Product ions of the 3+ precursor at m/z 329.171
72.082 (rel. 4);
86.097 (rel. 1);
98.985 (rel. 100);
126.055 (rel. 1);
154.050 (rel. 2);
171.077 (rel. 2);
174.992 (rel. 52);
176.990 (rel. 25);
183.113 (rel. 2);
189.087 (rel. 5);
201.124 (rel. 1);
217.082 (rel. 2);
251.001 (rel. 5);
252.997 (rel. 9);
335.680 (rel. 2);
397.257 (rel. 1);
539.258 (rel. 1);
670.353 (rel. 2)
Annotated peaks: y3 397.257, y6 670.353, y6++ 335.680, b2 217.082, a2 189.087, imm. V 72.082, imm. L/I 86.097
Call: SEVGTDHKL (0.90)
Modified residues: none
Elemental formula: C41H68N12O16
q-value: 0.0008
From protein: Protein TASOR (TASOR, Q9UK61)
Position in protein: 861-869
Protein's organism: Homo sapiens
Precursor neutral mass: 984.491 Da
Residues the ladder does not order: S1-E2, G4-D6, H7-L9

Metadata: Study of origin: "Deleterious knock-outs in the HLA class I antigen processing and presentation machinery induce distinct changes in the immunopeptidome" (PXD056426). The biological source of the sample is Homo sapiens. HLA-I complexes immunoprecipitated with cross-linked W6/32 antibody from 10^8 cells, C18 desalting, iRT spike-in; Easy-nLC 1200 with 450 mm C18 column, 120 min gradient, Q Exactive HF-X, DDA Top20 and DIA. Conditions of this sample: strain: HAP1; material: cultured cells; extract: HLA class I immunopeptides (W6/32 immunoprecipitation). Digestion enzyme: none used. The technique used to fragment the peptides was HCD.